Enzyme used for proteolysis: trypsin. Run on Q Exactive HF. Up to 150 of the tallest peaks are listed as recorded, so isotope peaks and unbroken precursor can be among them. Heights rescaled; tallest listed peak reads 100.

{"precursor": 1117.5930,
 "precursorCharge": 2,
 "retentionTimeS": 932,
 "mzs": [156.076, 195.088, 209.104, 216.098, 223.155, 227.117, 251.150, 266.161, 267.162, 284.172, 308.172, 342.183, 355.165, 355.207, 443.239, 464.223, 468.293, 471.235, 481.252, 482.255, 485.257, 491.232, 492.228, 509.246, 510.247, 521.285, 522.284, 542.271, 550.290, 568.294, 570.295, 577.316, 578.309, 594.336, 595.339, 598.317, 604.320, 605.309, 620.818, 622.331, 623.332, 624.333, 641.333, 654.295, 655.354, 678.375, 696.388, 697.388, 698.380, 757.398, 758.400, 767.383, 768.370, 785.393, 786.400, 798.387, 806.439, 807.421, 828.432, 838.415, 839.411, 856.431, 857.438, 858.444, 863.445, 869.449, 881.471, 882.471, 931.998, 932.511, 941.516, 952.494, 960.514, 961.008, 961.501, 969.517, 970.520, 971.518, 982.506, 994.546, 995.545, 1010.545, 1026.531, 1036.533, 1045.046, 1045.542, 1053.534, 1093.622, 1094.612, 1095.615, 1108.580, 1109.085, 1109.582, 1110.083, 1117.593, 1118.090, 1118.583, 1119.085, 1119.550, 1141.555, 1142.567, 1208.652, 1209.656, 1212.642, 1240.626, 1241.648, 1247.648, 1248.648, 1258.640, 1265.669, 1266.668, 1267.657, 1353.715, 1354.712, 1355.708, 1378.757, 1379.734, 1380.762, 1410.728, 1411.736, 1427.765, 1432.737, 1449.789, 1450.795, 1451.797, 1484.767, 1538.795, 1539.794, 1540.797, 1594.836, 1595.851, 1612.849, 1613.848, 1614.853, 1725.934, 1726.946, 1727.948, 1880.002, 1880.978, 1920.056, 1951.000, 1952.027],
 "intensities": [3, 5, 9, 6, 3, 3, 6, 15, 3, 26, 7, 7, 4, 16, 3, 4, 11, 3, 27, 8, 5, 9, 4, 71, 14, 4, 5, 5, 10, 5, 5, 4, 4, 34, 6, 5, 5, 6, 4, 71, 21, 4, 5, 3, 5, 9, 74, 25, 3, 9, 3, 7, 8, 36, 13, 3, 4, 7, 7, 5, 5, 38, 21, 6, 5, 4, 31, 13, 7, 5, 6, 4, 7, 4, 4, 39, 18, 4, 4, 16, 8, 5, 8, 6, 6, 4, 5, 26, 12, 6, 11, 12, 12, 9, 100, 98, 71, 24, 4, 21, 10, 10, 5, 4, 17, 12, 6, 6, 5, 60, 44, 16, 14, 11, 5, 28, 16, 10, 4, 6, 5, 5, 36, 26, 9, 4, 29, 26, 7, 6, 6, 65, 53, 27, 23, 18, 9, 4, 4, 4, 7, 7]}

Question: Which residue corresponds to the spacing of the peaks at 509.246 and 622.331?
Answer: The residue matching the gap of 113.085 is leucine or isoleucine (L/I), residue mass 113.084.

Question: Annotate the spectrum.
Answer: 284.172: y2 +HK | 355.207: y3 +A | 468.293: y4 +L | 696.388: y6 +PM | 881.471: y8 +GQ | 994.546: y9 +I | 1093.622: y10 +V | 1208.652: y11 +D | 1265.669: y12 +G | 1378.757: y13 +I | 1449.789: y14 +A | 1612.849: y15 +Y | 1725.934: y16 +I | 931.998: y17^2 +H | 960.514: y18^2 +G | 216.098: b2 +TN | 509.246: b5 +VGH | 622.331: b6 +I | 785.393: b7 +Y | 856.431: b8 +A | 969.517: b9 +I | 1026.531: b10 +G | 1141.555: b11 +D | 1240.626: b12 +V | 620.818: b12^2 | 1353.715: b13 +I | 1410.728: b14 +G | 1538.795: b15 +Q | 1951.000: b19 | 266.161: y2-H2O | 807.421: y7-NH3 | 1247.648: y12-H2O | 1248.648: y12-NH3 | 1594.836: y15-H2O | 355.165: b4-NH3 | 491.232: b5-H2O | 492.228: b5-NH3 | 604.320: b6-H2O | 605.309: b6-NH3 | 767.383: b7-H2O | 768.370: b7-NH3 | 838.415: b8-H2O | 952.494: b9-NH3 | 481.252: a5 | 594.336: a6 | 757.398: a7 | 828.432: a8 | 941.516: a9 | 1212.642: a12 | 1108.580: precursor-H2O^2 | 1117.593: precursor^2 | 195.088: int(GH) | 209.104: int(AH) | 223.155: int(HI-CO) | 251.150: int(HI) | 308.172: int(GHI) | 342.183: int(PML) | 471.235: int(GHIY) | 267.162: y2-H2O M+1 | 482.255: a5 M+1 | 510.247: b5 M+1 | 595.339: a6 M+1 | 623.332: b6 M+1 | 624.333: b6 M+2 | 697.388: y6 M+1 | 758.400: a7 M+1 | 786.400: b7 M+1 | 839.411: b8-H2O M+1 | 857.438: b8 M+1 | 858.444: b8 M+2 | 882.471: y8 M+1 | 961.008: y18^2 M+1 | 970.520: b9 M+1 | 971.518: b9 M+2 | 995.545: y9 M+1 | 1109.085: precursor-H2O^2 M+1 | 1109.582: precursor-H2O^2 M+2 | 1110.083: precursor-H2O^2 M+3 | 1118.090: precursor^2 M+1 | 1118.583: precursor^2 M+2 | 1119.085: precursor^2 M+3 | 1142.567: b11 M+1 | 1209.656: y11 M+1 | 1266.668: y12 M+1 | 1354.712: b13 M+1 | 1355.708: b13 M+2 | 1411.736: b14 M+1 | 1450.795: y14 M+1 | 1451.797: y14 M+2 | 1539.794: b15 M+1 | 1540.797: b15 M+2 | 1595.851: y15-H2O M+1 | 1613.848: y15 M+1 | 1614.853: y15 M+2 | 1726.946: y16 M+1 | 1727.948: y16 M+2

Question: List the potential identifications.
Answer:
1) TNVGHIYAIGDVIGQPMLAHK (0.99)

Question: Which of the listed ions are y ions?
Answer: y2, y3, y4, y6, y8, y9, y10, y11, y12, y13, y14, y15, y16, y17 and y18.